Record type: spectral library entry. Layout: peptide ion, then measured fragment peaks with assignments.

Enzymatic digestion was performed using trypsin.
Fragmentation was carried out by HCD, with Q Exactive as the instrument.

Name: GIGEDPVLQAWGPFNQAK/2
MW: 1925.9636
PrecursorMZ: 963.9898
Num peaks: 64
143.118 23 a2
147.113 8 y1
169.133 12 internal PV-CO
171.113 13 b2
187.071 16 internal GE
197.128 15 internal PV
218.150 10 y2
228.134 11 b3
284.088 4 internal GED-H2O
302.098 25 internal GED
310.212 11 internal PVL
312.155 13 internal DPV
329.181 12 y3-NH3
346.209 6 y3
357.178 7 b4
367.233 5
399.152 4 internal GEDP
415.183 4 internal IGED
425.238 6 internal DPVL
426.196 6
438.271 15 internal PVLQ
444.207 8 a5
454.192 11 b5-H2O
460.251 14 y4
472.203 24 b5
498.219 6
509.308 11 internal PVLQA
526.251 6
553.305 5
611.303 10
624.336 5
640.330 4 a7
650.312 5 b7-H2O
668.324 34 b7
687.345 4 y6-NH3
695.390 6 internal PVLQAW
704.372 39 y6
728.390 26 y13++
739.360 7
744.372 10 y7-NH3
753.415 5 a8
761.393 100 y7
781.407 24 b8
810.406 7
891.460 4 b9-H2O
892.450 4
909.467 15 b9
930.447 7 y8-NH3
947.472 72 y8
980.504 12 b10
996.482 4
1001.487 4 y9-NH3
1018.510 77 y9
1128.560 6
1129.544 28 y10-NH3
1146.568 54 y10
1166.583 8 b11
1223.605 4 b12
1224.599 4 b12 13C
1259.651 53 y11
1358.736 9
1438.740 4 y13-NH3
1455.774 51 y13
1570.800 13 y14
Chance of being right: 99%

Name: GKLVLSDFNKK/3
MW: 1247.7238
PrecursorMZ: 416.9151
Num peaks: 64
87.056 2 imm(N)
87.100 6
88.040 6 imm(D)
96.773 10
102.055 4
110.071 4
120.081 34 imm(F)
129.102 100 y1-H2O
130.086 2 y1-NH3
136.075 6
141.102 6 b3-H2O++
145.060 2
147.112 9 y1
158.092 4
169.097 6 b2-NH3
175.119 13
185.165 45 internal LV-CO
185.644 2
186.087 4
186.123 26 b2
201.123 5 internal LS
203.066 2 internal SD
209.091 2
213.160 23 internal LV
226.118 6
229.118 4
242.186 5 internal KL
243.143 2 internal NK
268.661 8 y4++
275.207 7 y2
281.196 11 b3-H2O
286.139 5
299.209 9 b3
304.150 11
320.699 4
326.176 6 y5++
333.154 6
353.216 2
369.249 2
369.693 9 y6++
370.280 5 a4
372.225 4 y3-NH3
389.252 11 y3
398.276 23 b4
400.230 10
426.233 13 y7++
434.727 2
464.176 2 internal SDFN
475.767 5 y8++
499.299 21
511.359 6 b5
527.763 4
532.310 5 y9++
532.815 5 y9++ 13C
536.318 15 y4
646.369 4
651.345 8 y5
685.362 2
713.419 2 b7
721.359 2
723.363 2
738.377 32 y6
833.444 4 y7-H2O
851.459 22 y7
Chance of being right: 99%

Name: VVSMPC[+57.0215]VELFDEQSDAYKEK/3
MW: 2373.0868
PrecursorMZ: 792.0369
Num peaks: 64
171.149 67 a2
175.119 2
187.107 2 internal VS
191.085 6 internal SM-CO
199.144 35 b2
219.079 3 internal SM
230.095 6 internal PC[+57.0215]-CO
258.090 17 internal PC[+57.0215]
258.145 3 y2-H2O
266.150 4
268.165 26 b3-H2O
276.155 5 y2
286.176 33 b3
323.208 4
329.164 2
341.217 5
357.158 13 internal PC[+57.0215]V
371.212 3
389.149 2 internal C[+57.0215]VE
399.205 4 b4-H2O
404.250 7 y3
486.201 16 internal PC[+57.0215]VE
567.314 5 y4
571.295 2
575.227 2
599.285 10 internal PC[+57.0215]VEL
638.351 10 y5
653.298 10
686.264 2
746.353 6 internal PC[+57.0215]VELF
753.377 4 y6
799.345 2
801.371 2 y13++
807.366 4
840.408 8 y7
850.904 3 y14++
861.381 8
906.388 4
920.443 2
930.922 5 y15++
968.468 6 y8
970.441 6 y16-H2O++
970.942 9 y16-H2O++ 13C
979.445 100 y16++
990.430 2
1035.471 4
1036.493 3
1044.968 7 y17++
1079.482 3
1088.482 29 y18++
1097.509 11 y9
1138.022 2 y19++
1163.538 3
1195.514 2 y10-NH3
1212.535 14 y10
1250.579 2
1320.537 3
1359.605 20 y11
1472.688 11 y12
1583.707 2 y13-H2O
1601.728 13 y13
1700.800 6 y14
1860.796 2
1957.876 2 y16
Chance of being right: 99%